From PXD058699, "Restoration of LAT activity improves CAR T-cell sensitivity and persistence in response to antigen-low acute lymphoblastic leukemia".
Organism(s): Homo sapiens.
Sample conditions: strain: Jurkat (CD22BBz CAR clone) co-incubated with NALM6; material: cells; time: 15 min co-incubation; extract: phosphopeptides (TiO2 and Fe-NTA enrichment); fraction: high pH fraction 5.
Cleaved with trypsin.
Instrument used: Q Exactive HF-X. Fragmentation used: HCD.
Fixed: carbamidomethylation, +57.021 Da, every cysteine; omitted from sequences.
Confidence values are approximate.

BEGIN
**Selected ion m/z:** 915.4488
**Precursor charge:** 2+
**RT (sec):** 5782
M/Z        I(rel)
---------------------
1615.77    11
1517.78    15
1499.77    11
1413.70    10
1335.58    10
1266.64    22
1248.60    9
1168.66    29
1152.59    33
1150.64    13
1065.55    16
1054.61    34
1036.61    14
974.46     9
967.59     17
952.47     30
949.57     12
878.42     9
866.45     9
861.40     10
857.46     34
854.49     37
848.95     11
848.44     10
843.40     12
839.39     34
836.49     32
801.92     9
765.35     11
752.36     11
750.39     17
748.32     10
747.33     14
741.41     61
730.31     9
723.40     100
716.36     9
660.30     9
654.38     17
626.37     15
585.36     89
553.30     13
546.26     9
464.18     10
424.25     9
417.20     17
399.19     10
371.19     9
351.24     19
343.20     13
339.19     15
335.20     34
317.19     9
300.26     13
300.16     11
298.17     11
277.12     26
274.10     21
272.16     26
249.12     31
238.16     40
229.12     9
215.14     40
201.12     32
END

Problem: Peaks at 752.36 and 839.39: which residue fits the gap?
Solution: Gap 87.03: serine (S), residue mass 87.03.

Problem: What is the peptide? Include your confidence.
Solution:
  TLSDFNSLISS[+79.9663]PHLGR[+6.0201] (prob. 99%)

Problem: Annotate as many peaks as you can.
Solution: internal LS 201.12, b2 215.14, y2 238.16, y3 351.24, b4-H2O 399.19, b4 417.20, internal SDFN 464.18, b5-H2O 546.26, y5 585.36, y6-H3PO4 654.38, b6-H2O 660.30, y7-H3PO4 741.41, b7-H2O 747.33, b7-NH3 748.32, y6 752.36, y7 839.39, y8-H3PO4 854.49, b8-NH3 861.40, y8 952.47, y10-H3PO4 1054.61, y9 1065.55, y10 1152.59, y11-H3PO4 1168.66, y11 1266.64, y12 1413.70, y14-H3PO4 1517.78, y14 1615.77